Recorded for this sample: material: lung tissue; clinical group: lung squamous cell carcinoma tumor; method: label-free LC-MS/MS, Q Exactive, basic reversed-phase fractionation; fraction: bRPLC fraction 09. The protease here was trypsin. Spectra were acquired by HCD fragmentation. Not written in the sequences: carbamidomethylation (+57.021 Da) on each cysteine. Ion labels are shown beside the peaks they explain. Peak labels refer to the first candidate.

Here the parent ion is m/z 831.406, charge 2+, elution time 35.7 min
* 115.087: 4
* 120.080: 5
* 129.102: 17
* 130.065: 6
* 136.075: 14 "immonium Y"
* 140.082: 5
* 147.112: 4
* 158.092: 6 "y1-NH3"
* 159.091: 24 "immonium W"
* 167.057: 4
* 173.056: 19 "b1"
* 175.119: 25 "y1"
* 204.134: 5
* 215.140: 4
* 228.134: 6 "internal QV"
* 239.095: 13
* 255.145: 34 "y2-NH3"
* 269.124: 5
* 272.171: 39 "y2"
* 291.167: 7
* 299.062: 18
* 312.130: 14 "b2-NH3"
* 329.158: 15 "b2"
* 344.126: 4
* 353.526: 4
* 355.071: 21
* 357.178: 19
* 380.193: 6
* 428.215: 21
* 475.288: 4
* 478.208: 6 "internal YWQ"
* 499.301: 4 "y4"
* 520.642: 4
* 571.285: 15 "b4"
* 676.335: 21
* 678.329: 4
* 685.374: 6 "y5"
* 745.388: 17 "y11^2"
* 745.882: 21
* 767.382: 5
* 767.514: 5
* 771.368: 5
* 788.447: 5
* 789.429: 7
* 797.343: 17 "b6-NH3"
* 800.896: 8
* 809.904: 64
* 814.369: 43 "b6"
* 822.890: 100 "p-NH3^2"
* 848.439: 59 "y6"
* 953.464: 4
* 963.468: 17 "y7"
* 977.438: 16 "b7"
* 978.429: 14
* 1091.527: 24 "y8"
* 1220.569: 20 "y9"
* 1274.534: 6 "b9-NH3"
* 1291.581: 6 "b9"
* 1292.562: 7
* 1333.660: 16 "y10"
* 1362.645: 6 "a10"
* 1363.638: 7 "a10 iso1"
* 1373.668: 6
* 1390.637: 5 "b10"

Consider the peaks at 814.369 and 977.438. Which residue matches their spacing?
A gap of 163.069 fits tyrosine (Y), residue mass 163.063.

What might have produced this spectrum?
1. [Carbamyl]-ERIEQDYWQVPR [almost certain]

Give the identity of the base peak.
m/z 822.890 is labelled p-NH3^2, which refers to the whole peptide after loss of ammonia.

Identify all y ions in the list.
y1, y2, y4, y5, y6, y7, y8, y9, y10 and y11.

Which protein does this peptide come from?
Guanylate-binding protein 6 (GBP6, Q6ZN66), residues 440 to 451.

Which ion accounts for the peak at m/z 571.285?
m/z 571.285, ion b4, the first 4 residues (ERIE), charge 1+.